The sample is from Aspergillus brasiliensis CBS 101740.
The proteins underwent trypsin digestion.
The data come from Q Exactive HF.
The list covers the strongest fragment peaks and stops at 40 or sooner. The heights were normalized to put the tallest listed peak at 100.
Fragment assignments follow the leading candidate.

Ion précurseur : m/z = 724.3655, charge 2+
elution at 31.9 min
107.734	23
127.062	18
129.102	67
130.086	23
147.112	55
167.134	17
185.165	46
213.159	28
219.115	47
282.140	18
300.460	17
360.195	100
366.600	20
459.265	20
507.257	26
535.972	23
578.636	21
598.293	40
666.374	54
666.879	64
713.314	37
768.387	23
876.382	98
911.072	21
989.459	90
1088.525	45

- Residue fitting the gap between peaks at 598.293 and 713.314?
  Gap 115.021: aspartate (D), residue mass 115.027.

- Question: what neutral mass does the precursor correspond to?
  1446.716 Da, which is the difference m/z − 1.00728 multiplied by 2.

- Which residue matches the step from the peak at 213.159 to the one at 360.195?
  Measured gap 147.036 versus residue mass 147.035: a match to methionine (M) with oxidation.

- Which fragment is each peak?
  147.112 is y1, 598.293 is y6, 713.314 is y7, 876.382 is y8, 989.459 is y9, 1088.525 is y10, 213.159 is b2, 360.195 is b3, 459.265 is b4, 129.102 is y1-H2O, 130.086 is y1-NH3, 185.165 is a2

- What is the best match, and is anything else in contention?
  1. VLM(+15.99)VLYDGGEHAK	0.99

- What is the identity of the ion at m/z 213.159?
  m/z 213.159, ion b2, the first 2 residues (VL), charge 1+.

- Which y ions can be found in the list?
  y1, y6, y7, y8, y9 and y10.

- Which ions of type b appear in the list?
  b2, b3 and b4.

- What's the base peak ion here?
  What appears at m/z 360.195 is b3, namely the first 3 residues (VLM), charge 1+.